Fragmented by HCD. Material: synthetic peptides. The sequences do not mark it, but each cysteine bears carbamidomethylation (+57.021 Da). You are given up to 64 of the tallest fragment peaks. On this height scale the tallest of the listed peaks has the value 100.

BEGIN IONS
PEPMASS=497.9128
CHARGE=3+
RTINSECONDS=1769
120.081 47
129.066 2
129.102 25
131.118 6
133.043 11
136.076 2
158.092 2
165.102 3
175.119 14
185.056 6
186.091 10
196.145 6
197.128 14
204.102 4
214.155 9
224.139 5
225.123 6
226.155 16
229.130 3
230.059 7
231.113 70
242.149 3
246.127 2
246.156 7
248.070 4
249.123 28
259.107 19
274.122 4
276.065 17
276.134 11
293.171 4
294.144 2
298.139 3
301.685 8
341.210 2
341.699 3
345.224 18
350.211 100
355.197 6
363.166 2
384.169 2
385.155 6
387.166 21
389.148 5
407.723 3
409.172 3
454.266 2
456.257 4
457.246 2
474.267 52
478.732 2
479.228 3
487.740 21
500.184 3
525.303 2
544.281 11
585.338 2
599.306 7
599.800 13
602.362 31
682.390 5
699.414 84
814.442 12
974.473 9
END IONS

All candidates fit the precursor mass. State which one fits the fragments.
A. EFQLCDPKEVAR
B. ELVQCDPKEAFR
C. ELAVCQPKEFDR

Final answer: A, EFQLCDPKEVAR. Matched b and y ions: 13 for A, 1 for B and 1 for C.

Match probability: 99%
Explained peaks:
120.08	immonium F
133.04	immonium C(cam)
158.09	y1-NH3+
175.12	y1+
214.16	internal-QL-CO
226.16	internal-PK
229.13	y2-NH3+
242.15	internal-QL
246.13	internal-LC-CO
246.16	y2+
248.07	internal-CD-CO
249.12	a2+
259.11	b2-H2O+
274.12	internal-LC
276.07	internal-CD
276.13	internal-FQ
293.17	y5-NH3++
301.69	y5++
341.70	y6-NH3++
345.22	y3+
350.21	y6++
355.20	internal-PKE
387.17	b3-H2O+
389.15	internal-LCD
407.72	y7++
454.27	internal-PKEV
456.26	y4-H2O+
474.27	y4+
478.73	y8-H2O++
479.23	y8-NH3++
487.74	y8++
525.30	internal-PKEVA
544.28	y9++
585.34	y5-NH3+
599.31	y10-H2O++
599.80	y10-NH3++
602.36	y5+
682.39	y6-NH3+
699.41	y6+
814.44	y7+
974.47	y8+